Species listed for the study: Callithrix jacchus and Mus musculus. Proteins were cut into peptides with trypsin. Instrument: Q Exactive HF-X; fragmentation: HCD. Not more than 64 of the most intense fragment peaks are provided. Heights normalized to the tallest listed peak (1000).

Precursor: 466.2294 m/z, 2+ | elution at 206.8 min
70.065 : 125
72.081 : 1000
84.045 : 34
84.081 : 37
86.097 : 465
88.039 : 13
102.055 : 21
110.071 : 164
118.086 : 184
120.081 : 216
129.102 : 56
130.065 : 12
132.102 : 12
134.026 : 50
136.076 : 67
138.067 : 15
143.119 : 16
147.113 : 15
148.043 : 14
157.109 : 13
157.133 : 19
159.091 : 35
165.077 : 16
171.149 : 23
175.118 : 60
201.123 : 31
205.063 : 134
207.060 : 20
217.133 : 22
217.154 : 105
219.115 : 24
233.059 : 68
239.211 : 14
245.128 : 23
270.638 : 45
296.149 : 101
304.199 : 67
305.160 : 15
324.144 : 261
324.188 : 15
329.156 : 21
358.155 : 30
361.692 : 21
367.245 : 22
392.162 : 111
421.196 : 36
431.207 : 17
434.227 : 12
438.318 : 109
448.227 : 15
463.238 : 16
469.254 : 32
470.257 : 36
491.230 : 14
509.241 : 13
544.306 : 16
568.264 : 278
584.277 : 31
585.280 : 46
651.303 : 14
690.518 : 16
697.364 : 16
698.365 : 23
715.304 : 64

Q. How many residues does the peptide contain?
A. 7 residues long.

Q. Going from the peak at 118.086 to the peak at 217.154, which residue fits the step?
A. The observed gap, 99.068, agrees with the residue mass of valine (V), 99.068.

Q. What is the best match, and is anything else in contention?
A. HWPFM[Oxidation]VV
Confidence: 0.95

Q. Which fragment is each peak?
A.
72.081	immonium V
568.264	b4
324.144	b2
120.081	immonium F
118.086	y1
110.071	immonium H
70.065	immonium P
392.162	internal-PFM[Oxidation]
217.154	y2
296.149	a2
715.304	b5
421.196	b3
159.091	immonium W
358.155	b5++
245.128	internal-PF
217.133	internal-PF-CO
431.207	internal-WPF
651.303	b5-CH4SO
491.230	internal-PFM[Oxidation]V
434.227	precursor-CH4SO++